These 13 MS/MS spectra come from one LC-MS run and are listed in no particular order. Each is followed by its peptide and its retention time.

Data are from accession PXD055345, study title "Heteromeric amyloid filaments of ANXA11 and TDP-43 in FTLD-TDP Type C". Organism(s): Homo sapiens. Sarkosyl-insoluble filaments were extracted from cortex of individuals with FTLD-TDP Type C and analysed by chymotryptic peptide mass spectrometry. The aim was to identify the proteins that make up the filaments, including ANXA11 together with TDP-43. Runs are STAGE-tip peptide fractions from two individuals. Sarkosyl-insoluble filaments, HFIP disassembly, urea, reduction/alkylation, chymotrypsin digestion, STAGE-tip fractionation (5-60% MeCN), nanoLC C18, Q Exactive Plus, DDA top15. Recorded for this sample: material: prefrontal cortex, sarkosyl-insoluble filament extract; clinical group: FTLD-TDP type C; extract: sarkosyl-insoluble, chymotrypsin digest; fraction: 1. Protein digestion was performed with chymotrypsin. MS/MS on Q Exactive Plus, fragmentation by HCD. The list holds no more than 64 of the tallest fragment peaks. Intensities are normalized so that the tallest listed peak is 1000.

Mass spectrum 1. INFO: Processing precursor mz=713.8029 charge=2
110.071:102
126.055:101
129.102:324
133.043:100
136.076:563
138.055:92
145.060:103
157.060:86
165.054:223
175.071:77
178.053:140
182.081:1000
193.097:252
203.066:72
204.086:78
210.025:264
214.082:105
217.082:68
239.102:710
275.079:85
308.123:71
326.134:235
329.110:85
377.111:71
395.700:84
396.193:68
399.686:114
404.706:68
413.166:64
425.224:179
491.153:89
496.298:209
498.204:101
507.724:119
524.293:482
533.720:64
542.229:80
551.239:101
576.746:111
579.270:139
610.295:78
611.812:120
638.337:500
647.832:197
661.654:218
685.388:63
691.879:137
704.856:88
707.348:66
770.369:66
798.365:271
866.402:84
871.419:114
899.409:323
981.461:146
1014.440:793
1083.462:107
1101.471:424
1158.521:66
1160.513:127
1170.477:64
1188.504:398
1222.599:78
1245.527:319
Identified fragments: 182.08 is y1, 239.10 is y2, 326.13 is y3, 413.17 is y4, 425.22 is b4, 524.29 is b5, 638.34 is b6, 798.37 is b7, 399.69 is b7^2+, 899.41 is b8, 1014.44 is b9, 507.72 is b9^2+, 1101.47 is b10, 551.24 is b10^2+, 1188.50 is b11, 1245.53 is b12, 308.12 is y3-H2O, 1083.46 is b10-H2O, 542.23 is b10-H2O^2+, 496.30 is a5, 770.37 is a7, 871.42 is a8, 1160.51 is a11, 145.06 is int. SG, 157.06 is int. SS-H2O, 175.07 is int. SS, 203.07 is int. DS, 217.08 is int. TD, 275.08 is int. NC(cam), 377.11 is int. C(cam)TD, 491.15 is int. NC(cam)TD, 133.04 is Imm-C(cam), 136.08 is Imm-Y
Proposed peptide: RGPNVNC(cam)TDSSGY, near certain, 99%
RT (min): 23.9

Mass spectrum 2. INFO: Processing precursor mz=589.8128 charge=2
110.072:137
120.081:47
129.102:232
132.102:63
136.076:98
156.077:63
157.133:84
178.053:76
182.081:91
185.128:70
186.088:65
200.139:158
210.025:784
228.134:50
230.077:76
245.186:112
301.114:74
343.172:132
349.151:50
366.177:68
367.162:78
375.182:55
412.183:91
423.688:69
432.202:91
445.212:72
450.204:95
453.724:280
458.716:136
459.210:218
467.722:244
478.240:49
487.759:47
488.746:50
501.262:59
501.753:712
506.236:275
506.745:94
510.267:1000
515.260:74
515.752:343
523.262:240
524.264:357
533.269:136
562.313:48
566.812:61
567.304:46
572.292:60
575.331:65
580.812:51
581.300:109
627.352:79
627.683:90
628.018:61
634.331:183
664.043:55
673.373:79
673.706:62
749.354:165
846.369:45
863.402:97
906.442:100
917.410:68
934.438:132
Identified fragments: 132.10 is y1, 245.19 is y2, 343.17 is b3, 506.24 is b4, 634.33 is b5, 749.35 is b6, 375.18 is b6^2+, 863.40 is b7, 432.20 is b7^2+, 934.44 is b8, 467.72 is b8^2+, 524.26 is b9^2+, 366.18 is b6-H2O^2+, 846.37 is b7-NH3, 423.69 is b7-NH3^2+, 917.41 is b8-NH3, 458.72 is b8-H2O^2+, 459.21 is b8-NH3^2+, 515.26 is b9-H2O^2+, 515.75 is b9-NH3^2+, 478.24 is a4, 906.44 is a8, 580.81 is p-H2O^2+, 581.30 is p-NH3^2+, 301.11 is int. DNA, 136.08 is Imm-Y
Proposed peptide: RGEYKDNALL, near certain, 99%
RT (min): 36.1

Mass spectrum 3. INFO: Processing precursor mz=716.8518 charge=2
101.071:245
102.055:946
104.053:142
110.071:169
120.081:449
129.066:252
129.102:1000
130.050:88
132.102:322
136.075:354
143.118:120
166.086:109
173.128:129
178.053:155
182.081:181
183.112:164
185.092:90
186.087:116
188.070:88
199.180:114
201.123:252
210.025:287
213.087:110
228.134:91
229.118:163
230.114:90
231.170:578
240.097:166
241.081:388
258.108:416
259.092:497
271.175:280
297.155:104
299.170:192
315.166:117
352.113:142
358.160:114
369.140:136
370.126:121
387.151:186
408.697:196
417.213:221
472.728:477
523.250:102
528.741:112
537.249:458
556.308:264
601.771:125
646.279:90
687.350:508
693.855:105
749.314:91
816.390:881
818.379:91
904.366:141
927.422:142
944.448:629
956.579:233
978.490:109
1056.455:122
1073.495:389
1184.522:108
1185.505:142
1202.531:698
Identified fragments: 132.10 is y1, 231.17 is y2, 129.07 is b2, 186.09 is b3, 299.17 is b4, 556.31 is b6, 687.35 is b7, 816.39 is b8, 408.70 is b8^2+, 944.45 is b9, 472.73 is b9^2+, 1073.50 is b10, 537.25 is b10^2+, 1202.53 is b11, 601.77 is b11^2+, 927.42 is b9-NH3, 1056.46 is b10-NH3, 528.74 is b10-NH3^2+, 1184.52 is b11-H2O, 1185.51 is b11-NH3, 101.07 is a2, 271.18 is a4, 201.12 is int. EV-CO, 228.13 is int. GGL, 229.12 is int. EV, 230.11 is int. EQ-CO, 240.10 is int. EQ-H2O, 241.08 is int. EE-H2O, 258.11 is int. EQ, 259.09 is int. EE, 358.16 is int. EEV, 369.14 is int. EQE-H2O, 387.15 is int. EQE, 102.06 is Imm-E, 104.05 is Imm-M
Proposed peptide: AGGLKEMEQEEVL, near certain, 99%
RT (min): 70.3

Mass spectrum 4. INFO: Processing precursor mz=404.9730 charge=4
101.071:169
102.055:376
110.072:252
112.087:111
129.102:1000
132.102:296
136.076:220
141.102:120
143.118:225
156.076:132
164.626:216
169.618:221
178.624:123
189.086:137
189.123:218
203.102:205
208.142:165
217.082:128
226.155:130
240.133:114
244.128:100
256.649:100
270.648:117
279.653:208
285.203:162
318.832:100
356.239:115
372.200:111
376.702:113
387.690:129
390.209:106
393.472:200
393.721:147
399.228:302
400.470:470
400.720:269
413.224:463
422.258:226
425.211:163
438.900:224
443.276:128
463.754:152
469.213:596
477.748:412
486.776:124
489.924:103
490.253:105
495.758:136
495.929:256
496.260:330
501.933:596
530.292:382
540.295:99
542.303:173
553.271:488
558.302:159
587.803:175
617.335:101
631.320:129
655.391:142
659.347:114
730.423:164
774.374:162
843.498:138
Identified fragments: 132.10 is y1, 189.12 is y2, 730.42 is y6, 843.50 is y7, 422.26 is y7^2+, 486.78 is y8^2+, 530.29 is y9^2+, 587.80 is y10^2+, 631.32 is y11^2+, 285.20 is b2, 356.24 is b3, 178.62 is b3^2+, 443.28 is b4, 558.30 is b5, 279.65 is b5^2+, 774.37 is b7, 387.69 is b7^2+, 495.93 is b13^3+, 169.62 is b3-H2O^2+, 270.65 is b5-H2O^2+, 400.47 is p-H2O^4+, 400.72 is p-NH3^4+, 542.30 is int. ERQK, 101.07 is Imm-Q, 102.06 is Imm-E, 112.09 is Imm-R-NH3, 496.26 is b13^3+ 13C
Proposed peptide: RKASDSELERQKGL, near certain, 99%
RT (min): 16.9

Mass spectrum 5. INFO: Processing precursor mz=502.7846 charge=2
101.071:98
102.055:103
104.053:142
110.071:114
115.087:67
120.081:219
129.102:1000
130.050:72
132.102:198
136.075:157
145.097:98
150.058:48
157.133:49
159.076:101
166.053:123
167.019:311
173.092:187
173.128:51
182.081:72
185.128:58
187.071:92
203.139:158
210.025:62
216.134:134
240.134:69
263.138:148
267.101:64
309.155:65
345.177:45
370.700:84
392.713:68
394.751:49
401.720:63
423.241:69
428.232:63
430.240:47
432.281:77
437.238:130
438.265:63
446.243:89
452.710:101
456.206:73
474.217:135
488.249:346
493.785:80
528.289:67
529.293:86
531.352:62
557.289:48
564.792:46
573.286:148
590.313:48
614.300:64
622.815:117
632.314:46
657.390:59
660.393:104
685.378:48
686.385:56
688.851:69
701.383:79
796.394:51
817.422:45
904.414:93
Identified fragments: 132.10 is y1, 203.14 is y2, 432.28 is y4, 531.35 is y5, 660.39 is y6, 394.75 is y7^2+, 438.27 is y8^2+, 130.05 is b1, 345.18 is b3, 474.22 is b4, 573.29 is b5, 701.38 is b6, 401.72 is b7^2+, 437.24 is b8^2+, 185.13 is y2-H2O, 456.21 is b4-H2O, 392.71 is b7-H2O^2+, 428.23 is b8-H2O^2+, 102.06 is a1
Proposed peptide: (ac)-SSKEVKTAL, near certain, 99%
RT (min): 31.9

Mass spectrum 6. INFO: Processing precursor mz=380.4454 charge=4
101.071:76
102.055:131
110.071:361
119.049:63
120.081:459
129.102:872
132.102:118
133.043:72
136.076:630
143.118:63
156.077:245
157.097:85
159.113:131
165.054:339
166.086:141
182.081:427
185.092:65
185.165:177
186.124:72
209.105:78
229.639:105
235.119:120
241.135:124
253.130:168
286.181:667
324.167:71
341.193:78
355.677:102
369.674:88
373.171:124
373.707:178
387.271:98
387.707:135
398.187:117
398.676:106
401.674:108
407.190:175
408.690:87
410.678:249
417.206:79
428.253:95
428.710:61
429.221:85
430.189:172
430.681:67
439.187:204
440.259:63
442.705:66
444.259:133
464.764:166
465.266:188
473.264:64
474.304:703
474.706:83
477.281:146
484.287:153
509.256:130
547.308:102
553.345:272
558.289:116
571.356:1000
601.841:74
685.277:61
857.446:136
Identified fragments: 132.10 is y1, 387.27 is y3, 474.30 is y4, 571.36 is y5, 286.18 is y5^2+, 186.12 is b2, 430.19 is b4, 558.29 is b5, 410.68 is b7^2+, 439.19 is b8^2+, 474.71 is b9^2+, 553.35 is y5-H2O, 401.67 is b7-H2O^2+, 430.68 is b8-NH3^2+, 341.19 is int. PSR, 373.17 is int. EDK, 440.26 is int. PSRV, 102.06 is Imm-E
Proposed peptide: KGEDKM(ox)DGAPSRVL, near certain, 99%
RT (min): 21.6

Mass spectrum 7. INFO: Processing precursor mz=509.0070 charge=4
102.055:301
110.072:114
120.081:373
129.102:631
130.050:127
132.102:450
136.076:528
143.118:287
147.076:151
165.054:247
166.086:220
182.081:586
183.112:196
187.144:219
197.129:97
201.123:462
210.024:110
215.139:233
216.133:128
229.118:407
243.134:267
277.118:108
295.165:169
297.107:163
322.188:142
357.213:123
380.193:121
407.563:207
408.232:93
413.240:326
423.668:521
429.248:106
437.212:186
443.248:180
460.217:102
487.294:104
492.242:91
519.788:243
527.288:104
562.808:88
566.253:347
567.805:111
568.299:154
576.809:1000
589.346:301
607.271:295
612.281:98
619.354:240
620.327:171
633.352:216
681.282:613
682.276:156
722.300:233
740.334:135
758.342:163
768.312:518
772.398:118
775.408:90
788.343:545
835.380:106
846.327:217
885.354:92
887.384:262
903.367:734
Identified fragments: 166.09 is y1, 322.19 is y2, 437.21 is y3, 566.25 is y4, 681.28 is y5, 768.31 is y6, 519.79 is b8^2+, 576.81 is b9^2+, 633.35 is b10^2+, 567.81 is b9-H2O^2+, 568.30 is b9-NH3^2+, 102.06 is a1, 120.08 is Imm-F
Proposed peptide: ERERKPLENLSDEDRF, near certain, 99%
RT (min): 47.5

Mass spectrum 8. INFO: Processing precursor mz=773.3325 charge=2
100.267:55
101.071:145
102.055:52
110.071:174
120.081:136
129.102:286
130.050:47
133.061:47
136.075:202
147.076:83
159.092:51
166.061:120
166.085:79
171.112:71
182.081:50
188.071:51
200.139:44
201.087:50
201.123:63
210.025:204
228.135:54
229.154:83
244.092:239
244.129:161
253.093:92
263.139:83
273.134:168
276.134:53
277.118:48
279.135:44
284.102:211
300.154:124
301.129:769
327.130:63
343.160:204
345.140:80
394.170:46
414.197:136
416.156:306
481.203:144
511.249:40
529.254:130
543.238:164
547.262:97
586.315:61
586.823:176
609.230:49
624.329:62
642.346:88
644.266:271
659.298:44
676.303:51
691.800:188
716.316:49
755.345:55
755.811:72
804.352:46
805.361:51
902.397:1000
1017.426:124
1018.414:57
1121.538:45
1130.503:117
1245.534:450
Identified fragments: 547.26 is y4, 676.30 is y5, 902.40 is y7, 1017.43 is y8, 1130.50 is y9, 1245.53 is y10, 691.80 is y11^2+, 301.13 is b2, 416.16 is b3, 644.27 is b5, 529.25 is y4-H2O, 394.17 is y6-H2O^2+, 273.13 is a2, 201.09 is int. EA, 253.09 is int. HD, 481.20 is int. HDLD, 102.06 is Imm-E, 110.07 is Imm-H, 136.08 is Imm-Y, 159.09 is Imm-W
Proposed peptide: YHDLDPEEARDW, near certain, 99%
RT (min): 62.2

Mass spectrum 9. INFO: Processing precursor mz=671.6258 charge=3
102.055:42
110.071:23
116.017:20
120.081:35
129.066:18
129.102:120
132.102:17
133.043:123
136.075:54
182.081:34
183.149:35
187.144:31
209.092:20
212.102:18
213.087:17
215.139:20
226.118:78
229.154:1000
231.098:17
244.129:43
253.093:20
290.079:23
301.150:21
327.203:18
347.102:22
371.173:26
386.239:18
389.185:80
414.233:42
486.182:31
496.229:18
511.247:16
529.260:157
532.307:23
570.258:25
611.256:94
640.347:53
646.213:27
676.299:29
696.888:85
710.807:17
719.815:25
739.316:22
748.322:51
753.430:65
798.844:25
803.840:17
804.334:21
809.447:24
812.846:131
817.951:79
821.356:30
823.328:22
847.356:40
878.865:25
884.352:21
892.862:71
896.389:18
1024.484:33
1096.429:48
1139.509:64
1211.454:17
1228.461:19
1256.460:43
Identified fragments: 132.10 is y1, 229.15 is y2, 389.19 is y3, 244.13 is b2, 301.15 is b3, 414.23 is b4, 529.26 is b5, 1024.48 is b9, 1139.51 is b10, 570.26 is b10^2+, 676.30 is b12^2+, 719.82 is b13^2+, 748.32 is b14^2+, 812.85 is b15^2+, 892.86 is b16^2+, 371.17 is y3-H2O, 226.12 is b2-H2O, 511.25 is b5-H2O, 710.81 is b13-H2O^2+, 739.32 is b14-H2O^2+, 803.84 is b15-H2O^2+, 804.33 is b15-NH3^2+, 884.35 is b16-NH3^2+, 386.24 is a4, 212.10 is int. PN, 213.09 is int. DP, 253.09 is int. HD, 290.08 is int. EC(cam), 347.10 is int. GEC(cam), 486.18 is int. PDSGE, 496.23 is int. PNFH, 611.26 is int. PNFHD, 646.21 is int. PDSGEC(cam), 102.06 is Imm-E, 110.07 is Imm-H, 120.08 is Imm-F, 133.04 is Imm-C(cam)
Proposed peptide: DKGLDPNFHDPDSGEC(cam)PL, near certain, 99%
RT (min): 70.1

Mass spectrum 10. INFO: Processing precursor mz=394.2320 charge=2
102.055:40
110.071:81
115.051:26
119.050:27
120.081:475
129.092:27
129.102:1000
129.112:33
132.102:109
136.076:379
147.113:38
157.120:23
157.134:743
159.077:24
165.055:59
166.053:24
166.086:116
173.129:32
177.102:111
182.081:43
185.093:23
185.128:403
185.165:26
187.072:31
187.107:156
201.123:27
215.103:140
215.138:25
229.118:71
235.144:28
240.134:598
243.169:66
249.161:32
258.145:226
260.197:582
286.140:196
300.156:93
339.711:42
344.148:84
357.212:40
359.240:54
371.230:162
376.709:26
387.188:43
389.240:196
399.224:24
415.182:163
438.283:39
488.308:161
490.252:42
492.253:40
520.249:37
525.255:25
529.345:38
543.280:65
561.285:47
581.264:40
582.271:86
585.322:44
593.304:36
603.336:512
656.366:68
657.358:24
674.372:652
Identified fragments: 132.10 is y1, 260.20 is y2, 389.24 is y3, 488.31 is y4, 603.34 is y5, 674.37 is y6, 185.13 is b2, 300.16 is b3, 399.22 is b4, 656.37 is b6, 243.17 is y2-NH3, 371.23 is y3-H2O, 585.32 is y5-H2O, 157.13 is a2, 159.08 is int. AD-CO, 187.07 is int. AD, 187.11 is int. DV-CO, 201.12 is int. VE-CO, 215.10 is int. DV, 229.12 is int. VE, 240.13 is int. EK-H2O, 258.15 is int. EK, 286.14 is int. ADV, 344.15 is int. DVE, 357.21 is int. VEK, 415.18 is int. ADVE, 102.06 is Imm-E
Proposed peptide: IADVEKL, near certain, 99%
RT (min): 43.3

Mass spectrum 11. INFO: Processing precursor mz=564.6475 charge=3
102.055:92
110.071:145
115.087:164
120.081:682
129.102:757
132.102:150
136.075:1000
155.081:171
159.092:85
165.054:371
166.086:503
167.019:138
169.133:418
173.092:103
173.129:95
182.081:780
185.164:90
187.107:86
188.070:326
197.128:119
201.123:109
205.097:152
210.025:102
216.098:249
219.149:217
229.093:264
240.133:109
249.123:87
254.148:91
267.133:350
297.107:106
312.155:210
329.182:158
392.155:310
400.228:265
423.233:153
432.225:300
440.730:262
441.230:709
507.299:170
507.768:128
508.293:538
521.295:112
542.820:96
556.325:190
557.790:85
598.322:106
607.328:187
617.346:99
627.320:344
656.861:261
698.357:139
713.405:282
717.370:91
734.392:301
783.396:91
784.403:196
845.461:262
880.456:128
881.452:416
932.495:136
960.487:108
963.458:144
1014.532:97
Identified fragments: 166.09 is y1, 267.13 is y2, 627.32 is b6, 698.36 is b7, 557.79 is b10^2+, 607.33 is b11^2+, 656.86 is b12^2+, 713.41 is b13^2+, 249.12 is y2-H2O, 598.32 is b11-H2O^2+, 120.08 is Imm-F
Proposed peptide: AGRINDAKC(cam)KVVITF, near certain, 99%
RT (min): 60.2

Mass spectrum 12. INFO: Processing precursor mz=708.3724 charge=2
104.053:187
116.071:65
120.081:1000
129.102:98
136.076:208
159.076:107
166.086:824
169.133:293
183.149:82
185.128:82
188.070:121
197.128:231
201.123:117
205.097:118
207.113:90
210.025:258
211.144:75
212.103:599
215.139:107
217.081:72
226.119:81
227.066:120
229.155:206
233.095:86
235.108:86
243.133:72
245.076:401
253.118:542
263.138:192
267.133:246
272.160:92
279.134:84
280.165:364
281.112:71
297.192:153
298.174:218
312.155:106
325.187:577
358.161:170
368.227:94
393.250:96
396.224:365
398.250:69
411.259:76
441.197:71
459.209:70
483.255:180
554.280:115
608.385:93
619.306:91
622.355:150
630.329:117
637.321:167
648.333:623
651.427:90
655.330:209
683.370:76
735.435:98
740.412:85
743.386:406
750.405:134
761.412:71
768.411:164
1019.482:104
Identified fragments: 166.09 is y1, 253.12 is y2, 648.33 is y6, 761.41 is y7, 245.08 is b2, 358.16 is b3, 554.28 is b5, 655.33 is b6, 768.41 is b7, 235.11 is y2-H2O, 630.33 is y6-H2O, 227.07 is b2-H2O, 637.32 is b6-H2O, 750.41 is b7-H2O, 217.08 is a2, 272.16 is int. IAS, 280.17 is int. PVT-H2O, 298.17 is int. PVT, 325.19 is int. LPN, 396.22 is int. PNIA, 411.26 is int. LPVT, 483.26 is int. PNIAS, 622.36 is int. PVTLPN, 120.08 is Imm-F
Proposed peptide: EDLPVTLPNIASF, near certain, 99%
RT (min): 98.1

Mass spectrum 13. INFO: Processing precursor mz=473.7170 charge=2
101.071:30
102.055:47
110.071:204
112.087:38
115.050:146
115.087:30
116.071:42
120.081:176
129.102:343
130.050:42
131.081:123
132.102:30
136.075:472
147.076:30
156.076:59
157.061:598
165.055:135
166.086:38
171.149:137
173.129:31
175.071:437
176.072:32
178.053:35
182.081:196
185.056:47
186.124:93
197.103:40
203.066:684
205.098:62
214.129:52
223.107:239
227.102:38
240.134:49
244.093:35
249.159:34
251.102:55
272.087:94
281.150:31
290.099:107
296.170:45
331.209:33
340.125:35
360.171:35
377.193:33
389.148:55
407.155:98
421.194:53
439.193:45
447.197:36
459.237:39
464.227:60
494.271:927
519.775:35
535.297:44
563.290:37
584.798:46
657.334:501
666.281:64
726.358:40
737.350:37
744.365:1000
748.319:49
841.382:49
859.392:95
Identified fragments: 182.08 is y1, 281.15 is y2, 494.27 is y4, 657.33 is y5, 744.37 is y6, 859.39 is y7, 203.07 is b2, 290.10 is b3, 666.28 is b6, 726.36 is y6-H2O, 841.38 is y7-H2O, 421.19 is y7-H2O^2+, 185.06 is b2-H2O, 272.09 is b3-H2O, 748.32 is b7-NH3, 175.07 is a2, 214.13 is int. GR, 223.11 is int. SY-CO, 251.10 is int. SY, 377.19 is int. YGR, 464.23 is int. SYGR, 112.09 is Imm-R-NH3, 136.08 is Imm-Y, 176.07 is a2 13C
Proposed peptide: SDSYGRVY, near certain, 99%
RT (min): 27.8